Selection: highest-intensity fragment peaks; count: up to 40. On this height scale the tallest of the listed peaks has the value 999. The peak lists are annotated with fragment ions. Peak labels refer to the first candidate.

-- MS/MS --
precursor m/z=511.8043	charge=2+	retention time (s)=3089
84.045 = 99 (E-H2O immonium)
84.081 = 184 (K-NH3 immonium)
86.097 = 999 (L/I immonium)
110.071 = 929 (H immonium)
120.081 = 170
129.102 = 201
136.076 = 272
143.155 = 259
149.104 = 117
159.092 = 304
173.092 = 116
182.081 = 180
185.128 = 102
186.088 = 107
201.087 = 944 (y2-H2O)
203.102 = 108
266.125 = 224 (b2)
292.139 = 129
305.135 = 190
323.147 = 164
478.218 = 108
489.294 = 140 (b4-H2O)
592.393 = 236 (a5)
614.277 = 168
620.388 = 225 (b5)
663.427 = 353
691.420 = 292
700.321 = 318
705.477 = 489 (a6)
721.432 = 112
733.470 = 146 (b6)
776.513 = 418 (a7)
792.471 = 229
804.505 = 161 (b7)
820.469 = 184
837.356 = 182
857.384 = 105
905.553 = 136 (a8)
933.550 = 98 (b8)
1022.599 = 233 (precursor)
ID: HQKLILAEA
Conf.: 0.99
Formula: C46H79N13O13
Monoisotopic mass: 1021.5920 Da
Backbone bonds with an ion: 5 of 8
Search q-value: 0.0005
Source protein: CDK5 regulatory subunit-associated protein 2 (CDK5RAP2, Q96SN8)
Species: Homo sapiens
Measured neutral mass: 1021.594 Da
Probably mixed in: GQHPGHWGF (2+, m/z 511.73): b2 186.09, b3 323.15, b6 614.28, y6 700.32, b8 857.38

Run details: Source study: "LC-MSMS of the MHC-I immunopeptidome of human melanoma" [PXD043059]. The sample originates from Homo sapiens. Recorded for this sample: extract: MHC class I immunoprecipitated peptides. Digestion protocol: none (no protease). The experiment used orbitrap as its mass spectrometer.